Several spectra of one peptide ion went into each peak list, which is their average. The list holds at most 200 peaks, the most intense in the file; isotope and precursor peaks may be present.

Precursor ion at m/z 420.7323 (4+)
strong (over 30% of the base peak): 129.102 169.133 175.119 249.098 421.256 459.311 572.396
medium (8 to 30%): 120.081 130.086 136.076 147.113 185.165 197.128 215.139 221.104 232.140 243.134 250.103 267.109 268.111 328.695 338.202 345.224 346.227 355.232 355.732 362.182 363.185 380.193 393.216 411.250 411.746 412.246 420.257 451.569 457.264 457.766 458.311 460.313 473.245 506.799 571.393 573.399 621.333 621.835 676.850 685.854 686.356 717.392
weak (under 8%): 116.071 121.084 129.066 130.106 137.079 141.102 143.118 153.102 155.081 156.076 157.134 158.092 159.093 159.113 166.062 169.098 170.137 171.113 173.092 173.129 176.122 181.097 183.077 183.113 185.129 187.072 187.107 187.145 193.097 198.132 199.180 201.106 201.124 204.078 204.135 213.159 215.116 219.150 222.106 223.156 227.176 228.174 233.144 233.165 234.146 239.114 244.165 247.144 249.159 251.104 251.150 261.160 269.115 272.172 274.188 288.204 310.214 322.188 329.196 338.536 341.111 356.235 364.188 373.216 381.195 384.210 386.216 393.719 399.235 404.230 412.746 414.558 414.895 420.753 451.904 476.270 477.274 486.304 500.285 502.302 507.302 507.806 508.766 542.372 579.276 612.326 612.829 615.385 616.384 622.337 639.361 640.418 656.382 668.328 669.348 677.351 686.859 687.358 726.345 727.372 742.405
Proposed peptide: PVIEGGDVKEPLRDR (firm, 99%)
Modified residues: none
Elemental formula: C72H122N22O24
Calculated monoisotopic mass: 1678.9002 Da
Intensity explained: 26%
Identified fragments: y1 175.119; y5 656.382; y5^2 328.695; y6^2 393.216; y7^2 457.264; y8^2 506.799; y8^3 338.202; y11^2 621.333; y11^3 414.558; y12^2 685.854; b2 197.128; b3 310.214; b7 668.328; y1-NH3 158.092; y3-NH3^2 215.116; y5-NH3 639.361; y6-H2O^2 384.210; y11-H2O^2 612.326; y12-H2O^2 676.850; a2 169.133; a2 iso1 170.137; y1 iso1 176.122; b2 iso1 198.132; y5^2 iso1 329.196; y8^3 iso1 338.536; y6^2 iso1 393.719; y11^3 iso1 414.895; y7^2 iso1 457.766; y8^2 iso1 507.302; y8^2 iso2 507.806; y11-H2O^2 iso1 612.829; y11^2 iso1 621.835; y11^2 iso2 622.337; y12-H2O^2 iso1 677.351; y12^2 iso1 686.356; y12^2 iso2 686.859; y12^2 iso3 687.358

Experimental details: Species of origin: Escherichia coli. Fragmentation by HCD.